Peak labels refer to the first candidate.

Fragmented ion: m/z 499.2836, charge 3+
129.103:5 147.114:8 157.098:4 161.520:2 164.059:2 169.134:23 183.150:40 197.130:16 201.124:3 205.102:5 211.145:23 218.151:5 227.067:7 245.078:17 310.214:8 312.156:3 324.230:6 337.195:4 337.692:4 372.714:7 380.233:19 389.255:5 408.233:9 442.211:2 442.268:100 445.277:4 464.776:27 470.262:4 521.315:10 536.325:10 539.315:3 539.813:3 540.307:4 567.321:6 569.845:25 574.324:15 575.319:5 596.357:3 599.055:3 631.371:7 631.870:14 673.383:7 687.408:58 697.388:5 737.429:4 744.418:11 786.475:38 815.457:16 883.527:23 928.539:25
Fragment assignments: 389.255 = y3; 536.325 = y4; 673.383 = y5; 337.195 = y5^2; 744.418 = y6; 372.714 = y6^2; 815.457 = y7; 408.233 = y7^2; 928.539 = y8; 464.776 = y8^2; 521.315 = y9^2; 569.845 = y10^2; 380.233 = y10^3; 245.078 = b2; 227.067 = b2-18; 324.230 = int IPI
Shortlist:
1) EDIPILAAHFLTR - 0.99
PTMs: none | Intensity explained: 31% | Cleavages seen: 9 of 12 | Source protein: Sigma-54-dependent Fis family transcriptional regulator (C3Y92_19785, A0A4P6HPX4) | Position in protein: 319-331 | Precursor neutral mass: 1494.829 Da | Stretches of unproven order: E1-D2, L11-R13

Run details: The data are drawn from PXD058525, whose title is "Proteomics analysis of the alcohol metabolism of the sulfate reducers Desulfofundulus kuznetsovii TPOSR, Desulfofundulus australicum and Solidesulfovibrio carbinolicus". The protein sample was treated with trypsin for digestion. The fragmentation method was HCD, and the measurements were made on Orbitrap Exploris 480.